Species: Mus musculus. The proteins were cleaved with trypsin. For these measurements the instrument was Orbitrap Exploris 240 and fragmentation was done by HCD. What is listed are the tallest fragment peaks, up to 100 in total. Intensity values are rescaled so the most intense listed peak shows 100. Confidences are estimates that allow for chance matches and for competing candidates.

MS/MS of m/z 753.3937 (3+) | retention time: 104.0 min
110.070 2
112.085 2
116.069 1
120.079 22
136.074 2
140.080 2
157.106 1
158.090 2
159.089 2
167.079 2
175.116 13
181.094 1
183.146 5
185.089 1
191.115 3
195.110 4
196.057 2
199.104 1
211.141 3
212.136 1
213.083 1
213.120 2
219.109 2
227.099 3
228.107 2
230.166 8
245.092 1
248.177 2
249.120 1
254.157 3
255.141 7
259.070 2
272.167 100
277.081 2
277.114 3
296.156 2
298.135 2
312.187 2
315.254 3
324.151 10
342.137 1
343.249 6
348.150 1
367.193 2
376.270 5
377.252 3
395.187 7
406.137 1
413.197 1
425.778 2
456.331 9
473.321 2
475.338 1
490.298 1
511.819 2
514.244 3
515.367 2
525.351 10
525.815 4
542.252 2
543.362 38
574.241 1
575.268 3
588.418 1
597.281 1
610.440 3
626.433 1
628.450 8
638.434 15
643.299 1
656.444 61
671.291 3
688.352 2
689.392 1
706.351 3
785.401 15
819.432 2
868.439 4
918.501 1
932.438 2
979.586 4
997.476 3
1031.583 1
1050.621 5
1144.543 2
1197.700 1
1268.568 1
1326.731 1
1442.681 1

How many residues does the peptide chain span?
Length: 18 residues.

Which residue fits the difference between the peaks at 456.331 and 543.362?
The spacing of 87.031 matches serine (S), whose residue mass is 87.032.

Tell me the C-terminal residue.
R (arginine).

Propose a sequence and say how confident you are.
(+229.16)-LLSLPPEAFEM(+15.99)PLTSDPR, probability 0.99

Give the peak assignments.
112.085 immonium R-NH3
120.079 immonium F
157.106 y1-H2O
158.090 y1-NH3
175.116 y1
183.146 int(LP-CO)
185.089 int(DP-CO)
191.115 int(AF-CO)
195.110 int(PP)
199.104 int(PE-CO)
211.141 int(LP)
213.083 int(DP)
219.109 int(AF)
227.099 int(PE)
230.166 tag ion
245.092 int(M(+15.99)P)
249.120 int(FE-CO)
254.157 y2-H2O
255.141 y2-NH3
259.070 int(EM(+15.99)-H2O)
272.167 y2
277.081 int(EM(+15.99))
277.114 int(FE)
298.135 int(PEA)
312.187 int(PLT)
315.254 a1
324.151 int(PPE)
343.249 b1
348.150 int(EAF)
395.187 int(PPEA)
456.331 b2
514.244 int(PLTSD)
515.367 a3
525.351 b3-H2O
542.252 int(PPEAF)
543.362 b3
574.241 int(PEAFE)
575.268 y5
628.450 a4
638.434 b4-H2O
656.444 b4
671.291 int(PPEAFE)
688.352 y6
785.401 y7
868.439 y8-CH4SO
932.438 y8
979.586 b7
997.476 y9-CH4SO
1050.621 b8
1144.543 y10-CH4SO
1326.731 b10
Looks chimeric with: (+229.16)-DFVDLVLVK(+229.16) [z=2] - y1 376.270, y2 475.338, y3 588.418, b4 706.351, b5 819.432, b6 918.501, b7 1031.583